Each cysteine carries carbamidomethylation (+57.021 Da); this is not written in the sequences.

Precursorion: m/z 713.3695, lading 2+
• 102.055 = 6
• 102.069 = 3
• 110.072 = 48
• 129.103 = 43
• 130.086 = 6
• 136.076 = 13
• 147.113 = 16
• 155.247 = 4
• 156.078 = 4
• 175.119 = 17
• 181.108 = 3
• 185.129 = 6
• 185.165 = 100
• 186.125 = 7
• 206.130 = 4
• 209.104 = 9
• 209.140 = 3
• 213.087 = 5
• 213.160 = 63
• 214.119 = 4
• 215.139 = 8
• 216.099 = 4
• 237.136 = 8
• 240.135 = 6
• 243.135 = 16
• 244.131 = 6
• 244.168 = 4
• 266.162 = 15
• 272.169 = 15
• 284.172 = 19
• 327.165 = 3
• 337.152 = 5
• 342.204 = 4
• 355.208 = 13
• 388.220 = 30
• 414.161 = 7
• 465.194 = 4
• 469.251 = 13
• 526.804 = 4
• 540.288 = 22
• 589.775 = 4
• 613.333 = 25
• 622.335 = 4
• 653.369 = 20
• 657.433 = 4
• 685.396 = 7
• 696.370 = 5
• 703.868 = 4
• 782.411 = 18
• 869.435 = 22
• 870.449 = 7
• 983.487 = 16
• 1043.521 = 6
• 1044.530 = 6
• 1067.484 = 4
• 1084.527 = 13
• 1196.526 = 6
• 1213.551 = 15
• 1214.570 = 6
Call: VLETNSELANAHK [confident]
Monoisotopic mass: 1424.7260 Da; Protein's organism: Neurospora crassa; Order taken from the database: V1-L2
Assignments:
• 102.055 = 6 imm. E
• 102.069 = 3 ?
• 110.072 = 48 imm. H
• 129.103 = 43 y1-H2O
• 130.086 = 6 y1-NH3
• 136.076 = 13 ?
• 147.113 = 16 y1
• 155.247 = 4 ?
• 156.078 = 4 ?
• 175.119 = 17 ?
• 181.108 = 3 internal-AH-CO
• 185.129 = 6 internal-LA
• 185.165 = 100 a2
• 186.125 = 7 ?
• 206.130 = 4 ?
• 209.104 = 9 internal-AH
• 209.140 = 3 ?
• 213.087 = 5 ?
• 213.160 = 63 b2
• 214.119 = 4 ?
• 215.139 = 8 internal-LE-CO
• 216.099 = 4 internal-TN
• 237.136 = 8 ?
• 240.135 = 6 ?
• 243.135 = 16 internal-LE
• 244.131 = 6 ?
• 244.168 = 4 ?
• 266.162 = 15 y2-H2O
• 272.169 = 15 ?
• 284.172 = 19 y2
• 327.165 = 3 ?
• 337.152 = 5 ?
• 342.204 = 4 b3
• 355.208 = 13 y3
• 388.220 = 30 ?
• 414.161 = 7 ?
• 465.194 = 4 ?
• 469.251 = 13 y4
• 526.804 = 4 ?
• 540.288 = 22 y5
• 589.775 = 4 ?
• 613.333 = 25 ?
• 622.335 = 4 ?
• 653.369 = 20 y6
• 657.433 = 4 ?
• 685.396 = 7 ?
• 696.370 = 5 ?
• 703.868 = 4 ?
• 782.411 = 18 y7
• 869.435 = 22 y8
• 870.449 = 7 ?
• 983.487 = 16 y9
• 1043.521 = 6 ?
• 1044.530 = 6 ?
• 1067.484 = 4 ?
• 1084.527 = 13 y10
• 1196.526 = 6 ?
• 1213.551 = 15 ?
• 1214.570 = 6 ?

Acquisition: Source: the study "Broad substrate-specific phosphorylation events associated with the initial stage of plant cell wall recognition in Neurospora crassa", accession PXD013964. The sample material stems from Neurospora crassa. The peptides come from proteins digested with trypsin. What were the spectra measured on? Q Exactive.